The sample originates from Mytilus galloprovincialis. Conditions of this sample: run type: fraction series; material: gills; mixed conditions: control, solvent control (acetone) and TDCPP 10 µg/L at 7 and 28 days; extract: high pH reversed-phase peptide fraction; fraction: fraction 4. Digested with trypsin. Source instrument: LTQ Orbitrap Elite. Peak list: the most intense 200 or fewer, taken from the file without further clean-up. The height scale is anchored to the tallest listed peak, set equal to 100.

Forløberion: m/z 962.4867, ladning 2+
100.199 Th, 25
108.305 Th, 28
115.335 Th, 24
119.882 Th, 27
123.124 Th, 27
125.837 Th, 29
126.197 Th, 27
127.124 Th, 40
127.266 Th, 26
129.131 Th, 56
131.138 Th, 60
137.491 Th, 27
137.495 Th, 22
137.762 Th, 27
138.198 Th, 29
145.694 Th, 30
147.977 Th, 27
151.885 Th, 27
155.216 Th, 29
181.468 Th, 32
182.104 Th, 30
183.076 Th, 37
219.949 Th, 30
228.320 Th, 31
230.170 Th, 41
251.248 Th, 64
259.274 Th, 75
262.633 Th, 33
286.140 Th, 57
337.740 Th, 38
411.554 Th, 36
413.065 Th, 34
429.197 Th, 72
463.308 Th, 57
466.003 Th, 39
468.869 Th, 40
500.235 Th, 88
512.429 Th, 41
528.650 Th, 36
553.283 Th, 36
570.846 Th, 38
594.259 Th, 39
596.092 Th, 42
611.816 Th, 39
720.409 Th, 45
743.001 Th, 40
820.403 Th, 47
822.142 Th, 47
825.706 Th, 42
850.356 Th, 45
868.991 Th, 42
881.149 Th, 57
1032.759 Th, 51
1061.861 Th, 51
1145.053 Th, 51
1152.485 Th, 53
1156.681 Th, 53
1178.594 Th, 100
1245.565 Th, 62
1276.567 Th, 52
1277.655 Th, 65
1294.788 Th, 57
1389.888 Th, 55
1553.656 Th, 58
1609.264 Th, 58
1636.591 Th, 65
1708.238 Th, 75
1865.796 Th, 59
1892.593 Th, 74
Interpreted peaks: 463.308 = y2 | 720.409 = y4 | 1178.594 = y8 | 429.197 = b4 | 500.235 = b5 | 183.076 = b2-H2O | 230.170 = intact tag | 127.124 = reporter | 129.131 = reporter | 131.138 = reporter
Candidates:
1) [Acetyl]-TGLDAFVGSWQEQSK[TMT6plex]: probable
Modified residues: acetylation on the N-terminus and a TMT 6/10/11-plex tag on K15
Formula: C83[13C]4H131N20[15N]O28
Theoretical neutral mass: 1922.9577 Da
Precursor mass error: +0.6 ppm
Intensity explained: 19%
Cleavages seen: 5 of 14
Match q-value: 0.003
Protein's organism: Mytilus galloprovincialis
Observed mass: 1922.959 Da
Order not fixed by the main ion series: T1-D4, F6-V7, G8-Q11, E12-Q13, S14-K15